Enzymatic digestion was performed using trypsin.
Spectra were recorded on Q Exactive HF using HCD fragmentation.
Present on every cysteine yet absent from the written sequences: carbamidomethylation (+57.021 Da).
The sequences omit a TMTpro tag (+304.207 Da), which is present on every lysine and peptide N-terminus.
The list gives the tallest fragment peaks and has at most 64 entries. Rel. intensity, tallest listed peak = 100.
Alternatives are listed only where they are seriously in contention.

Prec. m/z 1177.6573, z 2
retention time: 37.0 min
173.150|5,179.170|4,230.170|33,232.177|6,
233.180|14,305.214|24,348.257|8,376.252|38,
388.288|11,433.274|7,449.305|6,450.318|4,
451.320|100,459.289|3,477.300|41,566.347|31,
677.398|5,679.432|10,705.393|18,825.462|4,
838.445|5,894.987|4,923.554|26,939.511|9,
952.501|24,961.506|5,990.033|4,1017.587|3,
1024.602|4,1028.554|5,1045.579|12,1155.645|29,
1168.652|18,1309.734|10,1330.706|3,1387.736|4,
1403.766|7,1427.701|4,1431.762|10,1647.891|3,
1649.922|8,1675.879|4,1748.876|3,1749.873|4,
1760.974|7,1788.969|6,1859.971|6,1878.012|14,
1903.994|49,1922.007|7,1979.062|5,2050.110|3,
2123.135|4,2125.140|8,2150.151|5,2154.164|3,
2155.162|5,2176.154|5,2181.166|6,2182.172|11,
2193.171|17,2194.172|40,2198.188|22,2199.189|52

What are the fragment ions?
y1 +K 451.320
y2 +D 566.347
y3 +I 679.432
y5 +PF 923.554
y6 +T 1024.602
y9 +PST 1309.734
y12 +PSR 1649.922
y12^2 825.462
y14 +PM 1878.012
y14^2 939.511
y15 +T 1979.062
y15^2 990.033
b1 +A 376.252
b2 +T 477.300
b4 +PM 705.393
b7 +PSR 1045.579
b10 +PST 1330.706
b11 +T 1431.762
b13 +PF 1675.879
b13^2 838.445
b14 +I 1788.969
b14^2 894.987
b15 +D 1903.994
b15^2 952.501
b2-18 459.289
b7-17 1028.554
a1 348.257
a2 449.305
a4 677.398
a7 1017.587
a11 1403.766
a13 1647.891
a14 1760.974
p-18^2 1168.652
whole tag 305.214

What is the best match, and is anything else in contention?
ATPMPSRPSTTPFIDK (prob. 99%)

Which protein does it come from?
Microtubule-associated protein 4 (MAP4, P27816), residues 891 to 906.

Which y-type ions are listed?
y1, y2, y3, y5, y6, y9, y12, y14 and y15.